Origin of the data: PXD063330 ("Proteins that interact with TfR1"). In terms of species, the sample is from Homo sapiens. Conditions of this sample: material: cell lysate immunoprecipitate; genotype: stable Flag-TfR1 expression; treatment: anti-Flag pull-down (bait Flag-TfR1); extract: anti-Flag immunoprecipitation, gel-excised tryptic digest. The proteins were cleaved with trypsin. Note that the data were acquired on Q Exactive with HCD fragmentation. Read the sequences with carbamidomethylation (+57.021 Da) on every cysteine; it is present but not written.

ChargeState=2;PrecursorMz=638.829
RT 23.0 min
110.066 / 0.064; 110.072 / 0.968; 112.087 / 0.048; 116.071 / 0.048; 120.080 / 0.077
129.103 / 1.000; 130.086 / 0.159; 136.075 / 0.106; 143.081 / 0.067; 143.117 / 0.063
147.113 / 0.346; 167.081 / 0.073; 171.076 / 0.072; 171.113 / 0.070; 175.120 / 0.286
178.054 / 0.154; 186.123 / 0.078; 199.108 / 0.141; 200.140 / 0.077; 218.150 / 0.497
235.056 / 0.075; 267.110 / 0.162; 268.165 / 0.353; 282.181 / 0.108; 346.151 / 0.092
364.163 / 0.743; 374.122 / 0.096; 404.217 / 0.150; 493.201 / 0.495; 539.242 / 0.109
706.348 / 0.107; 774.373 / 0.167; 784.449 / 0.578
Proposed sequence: [Delta:H(2)C(2)]-EAHEPLAVADAK 80% or another sequence or form 20%
Annotated peaks:
110.072	immonium H
129.103	y1-H2O+
130.086	y1-NH3+
143.117	internal AV-CO
147.113	y1+
171.113	internal AV
199.108	a2+
200.140	y2-H2O+
218.150	y2+
267.110	internal HE
282.181	internal PLA
346.151	b3-H2O+
364.163	b3+
404.217	y4+
493.201	b4+
774.373	b7+
784.449	y8+